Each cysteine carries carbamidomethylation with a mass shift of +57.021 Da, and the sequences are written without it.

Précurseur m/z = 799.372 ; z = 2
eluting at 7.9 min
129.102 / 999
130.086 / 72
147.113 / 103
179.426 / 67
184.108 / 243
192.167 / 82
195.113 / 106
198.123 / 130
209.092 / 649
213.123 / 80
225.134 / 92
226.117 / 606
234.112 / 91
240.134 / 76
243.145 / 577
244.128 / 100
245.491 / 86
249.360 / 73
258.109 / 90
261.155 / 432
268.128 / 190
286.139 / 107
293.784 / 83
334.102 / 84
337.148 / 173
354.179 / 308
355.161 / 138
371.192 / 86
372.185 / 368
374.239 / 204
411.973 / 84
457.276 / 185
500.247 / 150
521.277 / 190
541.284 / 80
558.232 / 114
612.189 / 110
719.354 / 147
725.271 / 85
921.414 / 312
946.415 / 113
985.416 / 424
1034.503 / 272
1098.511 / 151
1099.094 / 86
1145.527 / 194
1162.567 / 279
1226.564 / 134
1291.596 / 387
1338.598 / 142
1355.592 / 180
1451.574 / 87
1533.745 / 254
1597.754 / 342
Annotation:
  129.102 y1-H2O
  226.117 b2-NH3
  243.145 b2
  261.155 y2
  985.416 y8
  1291.596 y11-CH4SO
  372.185 b3
  921.414 y8-CH4SO
  354.179 b3-H2O
  1162.567 y10-CH4SO
  1034.503 y9-CH4SO
  374.239 y3
  521.277 y4
  457.276 y4-CH4SO
  1355.592 y11
  1098.511 y9
  500.247 b4
  719.354 y6-CH4SO
  1338.598 y11-NH3
  355.161 b3-NH3
  1226.564 y10
  946.415 b8
  147.113 y1
  244.128 y2-NH3
  225.134 b2-H2O
  258.109 internal EQ
  371.192 internal EQL
  130.086 y1-NH3
Peptide: NKEQLSDMMM(ox)INK - low, 55%; or NKEQLSDMMM(ox)LNK - very low, 30%; or NKEQLSDMM(ox)MINK - very low, 10%; or NKEQLSDM(ox)MMINK - very low, 5%
Observed mass: 1596.729 Da

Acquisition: Digestion was done with trypsin. Instrument: Orbitrap Fusion Lumos.